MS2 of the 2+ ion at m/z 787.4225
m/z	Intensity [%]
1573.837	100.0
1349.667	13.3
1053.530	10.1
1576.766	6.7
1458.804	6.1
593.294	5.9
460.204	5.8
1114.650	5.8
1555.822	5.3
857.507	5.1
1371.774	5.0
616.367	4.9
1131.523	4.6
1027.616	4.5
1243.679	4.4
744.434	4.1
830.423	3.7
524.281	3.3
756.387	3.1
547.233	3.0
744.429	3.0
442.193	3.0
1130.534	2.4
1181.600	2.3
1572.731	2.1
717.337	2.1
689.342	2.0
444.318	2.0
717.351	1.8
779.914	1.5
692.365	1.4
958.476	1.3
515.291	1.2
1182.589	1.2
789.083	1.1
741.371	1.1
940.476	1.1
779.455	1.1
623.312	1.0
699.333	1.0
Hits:
* DSKESGIIQGDLIAK: 99%
Mods: none; Calculated mass: 1572.8359 Da; Precursor error: -3.5 ppm; Share of listed intensity explained: 70%; Backbone bonds with an ion: 9 of 14; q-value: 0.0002; Source protein: D-galactose/methyl-galactoside binding periplasmic protein MglB (mglB, P0AEE5); Protein's organism: Escherichia coli; Neutral mass: 1572.830 Da; Order not shown by the fragments: G6-I7, G10-D11, L12-K15
Labelled peaks:
444.32  y4
616.37  y6
744.43  y7
857.51  y8
1027.62  y10
1114.65  y11
1243.68  y12
1371.77  y13
1458.80  y14
460.20  b4
547.23  b5
717.34  b7
830.42  b8
958.48  b9
1130.53  b11
442.19  b4-H2O
699.33  b7-H2O
940.48  b9-H2O
689.34  a7
1573.84  prec

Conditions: Species listed for the study: Saccharomyces cerevisiae and Escherichia coli str. K-12 substr. W3110. Recorded for this sample: extract: newly synthesised protein eluate (amino acid-blocked streptavidin beads). The digest was prepared with trypsin. Acquired on Bruker Daltonics timsTOF series.